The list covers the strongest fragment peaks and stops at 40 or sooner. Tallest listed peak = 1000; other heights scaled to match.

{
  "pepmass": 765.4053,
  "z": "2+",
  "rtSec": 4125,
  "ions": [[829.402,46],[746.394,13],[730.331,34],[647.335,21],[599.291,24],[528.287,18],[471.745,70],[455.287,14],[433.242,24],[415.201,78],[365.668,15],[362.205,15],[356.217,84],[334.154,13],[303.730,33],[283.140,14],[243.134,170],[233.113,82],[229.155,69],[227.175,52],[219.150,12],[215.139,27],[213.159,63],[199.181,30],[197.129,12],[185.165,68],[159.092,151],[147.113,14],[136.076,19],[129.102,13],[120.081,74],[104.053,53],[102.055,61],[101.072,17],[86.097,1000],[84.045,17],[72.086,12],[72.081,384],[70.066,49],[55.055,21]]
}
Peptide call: RGDAAQMVILELVD
Conf.: 0.90
Precursor mass error: +2.7 ppm
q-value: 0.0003
Species: Fructobacillus tropaeoli
Order not fixed by the main ion series: R1-Q6, E11-L12, V13-D14
Fragment assignments:
72.08	immonium V
84.05	immonium E-H2O
86.10	immonium L/I
101.07	immonium Q
102.06	immonium E
104.05	immonium M
185.17	int VI-CO
199.18	int IL-CO
213.16	int VI
215.14	int LE-CO
227.18	int IL
233.11	y2
243.13	int LE
356.22	int ILE
365.67	b7++
415.20	b8++
455.29	int VILE
471.75	b9++
528.29	b10++
599.29	b6
730.33	b7
829.40	b8

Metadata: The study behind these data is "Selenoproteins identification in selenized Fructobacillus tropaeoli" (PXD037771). Biological source: Fructobacillus tropaeoli. Proteins were proteolysed with trypsin. Fragmentation: HCD; instrument: Q Exactive HF.